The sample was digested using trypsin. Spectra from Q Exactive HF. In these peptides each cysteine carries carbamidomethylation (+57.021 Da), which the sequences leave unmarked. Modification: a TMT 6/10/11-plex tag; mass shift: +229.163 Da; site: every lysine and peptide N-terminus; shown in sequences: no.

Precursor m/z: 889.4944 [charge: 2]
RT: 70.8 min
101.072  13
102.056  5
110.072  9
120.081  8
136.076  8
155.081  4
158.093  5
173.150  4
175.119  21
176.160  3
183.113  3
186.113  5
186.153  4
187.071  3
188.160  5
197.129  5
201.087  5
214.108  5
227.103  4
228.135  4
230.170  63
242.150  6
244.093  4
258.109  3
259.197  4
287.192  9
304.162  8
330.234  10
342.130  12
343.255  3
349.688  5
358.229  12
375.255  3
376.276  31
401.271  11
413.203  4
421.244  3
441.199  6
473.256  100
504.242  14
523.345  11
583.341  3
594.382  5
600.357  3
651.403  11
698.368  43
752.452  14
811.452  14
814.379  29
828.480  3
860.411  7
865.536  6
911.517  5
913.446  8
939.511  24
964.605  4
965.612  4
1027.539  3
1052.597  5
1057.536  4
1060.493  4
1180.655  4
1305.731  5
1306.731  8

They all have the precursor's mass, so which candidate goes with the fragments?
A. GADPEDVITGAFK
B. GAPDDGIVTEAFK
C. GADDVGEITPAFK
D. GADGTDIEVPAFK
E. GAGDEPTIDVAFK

A. Matches among the b and y ions: 13 for A, 5 for B, 7 for C, 7 for D and 5 for E.

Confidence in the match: 99%
Fragment assignments:
mz,ion
473.256,b3
230.170,whole tag
376.276,y1
814.379,b6
752.452,y5
358.229,b2
342.130,int(DPE)
651.403,y4
523.345,y2
330.234,a2
287.192,b1
120.081,imm. F
913.446,b7
865.536,y6
441.199,int(PEDV)
594.382,y3
1305.731,y10
102.056,imm. E
965.612,y7 isotope
964.605,y7
259.197,a1
227.103,int(PE)
187.071,int(AD)